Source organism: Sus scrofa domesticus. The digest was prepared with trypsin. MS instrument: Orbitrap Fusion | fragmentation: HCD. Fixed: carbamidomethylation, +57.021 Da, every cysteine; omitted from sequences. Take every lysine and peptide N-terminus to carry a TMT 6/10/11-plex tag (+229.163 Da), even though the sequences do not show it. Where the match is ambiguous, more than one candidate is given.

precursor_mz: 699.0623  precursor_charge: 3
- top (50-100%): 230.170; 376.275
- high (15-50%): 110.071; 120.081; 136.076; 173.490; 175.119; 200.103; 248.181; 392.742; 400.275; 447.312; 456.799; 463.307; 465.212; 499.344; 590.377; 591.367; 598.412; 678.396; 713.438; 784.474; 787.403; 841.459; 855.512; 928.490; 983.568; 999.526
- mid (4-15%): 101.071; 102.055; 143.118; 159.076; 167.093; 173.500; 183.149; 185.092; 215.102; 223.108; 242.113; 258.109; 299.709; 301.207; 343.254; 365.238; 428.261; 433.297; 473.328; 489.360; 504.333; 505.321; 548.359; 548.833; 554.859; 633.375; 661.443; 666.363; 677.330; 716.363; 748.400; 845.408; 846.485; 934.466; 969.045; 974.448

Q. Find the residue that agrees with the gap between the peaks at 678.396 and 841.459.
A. Difference 163.063, in line with tyrosine (Y) (residue mass 163.063).

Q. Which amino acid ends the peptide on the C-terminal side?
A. K, lysine.

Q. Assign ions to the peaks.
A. y1 376.275; y2 463.307; y3 591.367; y4 678.396; y5 841.459; y6 928.490; y7 999.526; b1 301.207; b2 400.275; b3 499.344; b4 598.412; b5 713.438; b6 784.474; b7 855.512; b8 983.568; internal AS 159.076; internal AQ 200.103; internal VN[Deamidated] 215.102; internal N[Deamidated]AA 258.109; immonium Q 101.071; immonium Y 136.076; cleaved tag 230.170

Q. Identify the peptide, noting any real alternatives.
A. AVVVN[Deamidated]AAQLASYSQSK (confident)

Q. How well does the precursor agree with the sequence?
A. A theoretical m/z of 699.0648 puts the error at -3.6 ppm.

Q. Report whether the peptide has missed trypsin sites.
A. No, none.